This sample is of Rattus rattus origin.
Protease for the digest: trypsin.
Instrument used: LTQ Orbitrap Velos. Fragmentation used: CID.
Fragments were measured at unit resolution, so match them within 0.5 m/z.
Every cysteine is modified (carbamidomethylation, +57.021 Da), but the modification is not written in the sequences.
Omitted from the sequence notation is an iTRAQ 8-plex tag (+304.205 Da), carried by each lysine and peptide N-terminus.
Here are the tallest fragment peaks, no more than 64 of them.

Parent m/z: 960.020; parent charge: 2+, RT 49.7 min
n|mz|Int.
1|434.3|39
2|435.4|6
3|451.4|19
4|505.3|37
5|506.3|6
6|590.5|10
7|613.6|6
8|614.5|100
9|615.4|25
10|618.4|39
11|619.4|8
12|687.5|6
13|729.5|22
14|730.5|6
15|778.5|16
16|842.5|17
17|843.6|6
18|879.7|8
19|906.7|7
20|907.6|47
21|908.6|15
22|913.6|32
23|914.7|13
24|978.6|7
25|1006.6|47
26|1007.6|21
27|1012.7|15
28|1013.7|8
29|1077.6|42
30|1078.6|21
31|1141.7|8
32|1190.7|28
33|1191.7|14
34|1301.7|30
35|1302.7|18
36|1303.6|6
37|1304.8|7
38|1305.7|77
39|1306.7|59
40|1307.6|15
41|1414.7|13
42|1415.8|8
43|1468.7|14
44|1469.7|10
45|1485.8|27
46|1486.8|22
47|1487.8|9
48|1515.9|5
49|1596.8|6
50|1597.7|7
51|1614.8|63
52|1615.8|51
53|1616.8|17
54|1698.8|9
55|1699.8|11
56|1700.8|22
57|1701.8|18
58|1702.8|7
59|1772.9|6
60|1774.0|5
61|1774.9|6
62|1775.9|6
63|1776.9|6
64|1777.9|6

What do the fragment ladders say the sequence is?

The precursor has m/z 960.020 and charge 2+, which gives a neutral mass of 1918.025 Da.

For the y series, read from the C-terminus and start from water plus a proton (19.018):
y1 451.4: +432.4 = K(+304.21)
y2 614.5: +163.1 = Y
y3 729.5: +115.0 = D
y4 842.5: +113.0 = L/I
y5 913.6: +71.1 = A
y6 1012.7: +99.1 = V
y7 1141.7: +129.0 = E
y8 1301.7: +160.0 = C(+57.02)
y9 1414.7: +113.0 = L/I
y10 1485.8: +71.1 = A
Gap from the last y ion to MH+: 433.2 = E with the terminal +304.21

In the b series, reading runs from the N-terminus and begins at a proton (1.007):
b1 434.3: +433.3 = E with the terminal +304.21
b2 505.3: +71.0 = A
b3 618.4: +113.1 = L/I
b4 778.5: +160.1 = C(+57.02)
b5 907.6: +129.1 = E
b6 1006.6: +99.0 = V
b7 1077.6: +71.0 = A
b8 1190.7: +113.1 = L/I
b9 1305.7: +115.0 = D
b10 1468.7: +163.0 = Y
Final b -> MH+ less water: 432.3 = K(+304.21)

The sequence assigned to this spectrum is EAICEVALDYK, and its computed mass is 1918.033 Da. The ladders do not distinguish L from I.

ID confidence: 0.99
What each peak is:
b1+ 434.3
b1+ M+1 435.4
y1+ 451.4
b2+ 505.3
b2+ M+1 506.3
a3+ 590.5
y2+ 614.5
y2+ M+1 615.4
b3+ 618.4
b3+ M+1 619.4
y3+ 729.5
y3+ M+1 730.5
b4+ 778.5
y4+ 842.5
y4+ M+1 843.6
b5+ 907.6
b5+ M+1 908.6
y5+ 913.6
y5+ M+1 914.7
a6+ 978.6
b6+ 1006.6
b6+ M+1 1007.6
y6+ 1012.7
y6+ M+1 1013.7
b7+ 1077.6
b7+ M+1 1078.6
y7+ 1141.7
b8+ 1190.7
b8+ M+1 1191.7
y8+ 1301.7
y8+ M+1 1302.7
b9+ 1305.7
b9+ M+1 1306.7
y9+ 1414.7
y9+ M+1 1415.8
b10+ 1468.7
b10+ M+1 1469.7
y10+ 1485.8
y10+ M+1 1486.8